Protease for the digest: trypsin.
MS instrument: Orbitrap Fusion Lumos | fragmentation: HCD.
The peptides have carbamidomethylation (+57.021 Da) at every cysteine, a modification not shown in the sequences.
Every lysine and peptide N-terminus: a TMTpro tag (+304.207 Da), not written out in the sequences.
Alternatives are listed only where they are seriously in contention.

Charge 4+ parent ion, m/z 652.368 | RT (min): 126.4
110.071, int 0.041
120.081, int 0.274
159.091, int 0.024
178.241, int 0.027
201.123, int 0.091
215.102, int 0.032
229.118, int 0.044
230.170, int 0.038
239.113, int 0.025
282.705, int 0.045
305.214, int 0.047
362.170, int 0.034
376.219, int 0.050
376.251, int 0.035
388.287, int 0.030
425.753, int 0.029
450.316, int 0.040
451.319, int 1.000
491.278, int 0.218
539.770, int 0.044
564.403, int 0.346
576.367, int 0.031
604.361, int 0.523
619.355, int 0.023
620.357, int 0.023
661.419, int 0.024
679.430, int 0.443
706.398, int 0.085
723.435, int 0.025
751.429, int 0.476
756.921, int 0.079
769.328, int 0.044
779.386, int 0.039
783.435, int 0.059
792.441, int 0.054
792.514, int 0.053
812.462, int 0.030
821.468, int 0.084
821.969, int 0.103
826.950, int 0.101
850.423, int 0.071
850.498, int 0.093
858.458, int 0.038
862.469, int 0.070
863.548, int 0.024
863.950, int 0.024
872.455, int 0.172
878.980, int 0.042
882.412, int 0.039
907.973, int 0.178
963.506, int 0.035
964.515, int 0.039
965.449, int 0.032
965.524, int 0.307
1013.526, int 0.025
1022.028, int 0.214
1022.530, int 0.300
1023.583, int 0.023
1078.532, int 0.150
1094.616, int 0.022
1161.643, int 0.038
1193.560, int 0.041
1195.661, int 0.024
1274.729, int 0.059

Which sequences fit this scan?
ADIFVDPVLHTACALDIK
Conf.: high

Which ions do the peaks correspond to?
451.319 y1 | 604.361 b3 | 751.429 b4 | 679.430 y3 | 564.403 y2 | 965.524 b6 | 1022.530 b16++ isotope | 120.081 immonium F | 491.278 b2 | 1022.028 b16++ | 907.973 b14++ | 872.455 b13++ | 821.969 y12++ isotope | 850.498 b5 | 201.123 internal-DI-CO | 706.398 b10++ | 821.468 y12++ | 756.921 b11++ | 1274.729 b9 | 783.435 b12-H2O++ | 792.441 b12++ | 792.514 y4 | 305.214 cleaved tag | 282.705 y2++ | 229.118 internal-DI | 878.980 y13++ | 110.071 immonium H | 964.515 b15++ | 1161.643 b8 | 376.251 b1 | 362.170 internal-FVD | 215.102 internal-VD | 576.367 a3 | 812.462 y12-H2O++ | 239.113 internal-HT | 723.435 a4 | 661.419 y3-H2O | 1195.661 y8 | 863.548 y5 | 1023.583 y6 | 619.355 internal-PVLHTA | 1094.616 y7

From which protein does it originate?
Golgi apparatus protein 1 (GLG1, Q92896), residues 1059 to 1076.

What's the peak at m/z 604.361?
The ion b3 gives the peak at m/z 604.361; it corresponds to the first 3 residues (ADI), charge 1+.

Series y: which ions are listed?
y1, y2, y3, y4, y5, y6, y7, y8, y12 and y13.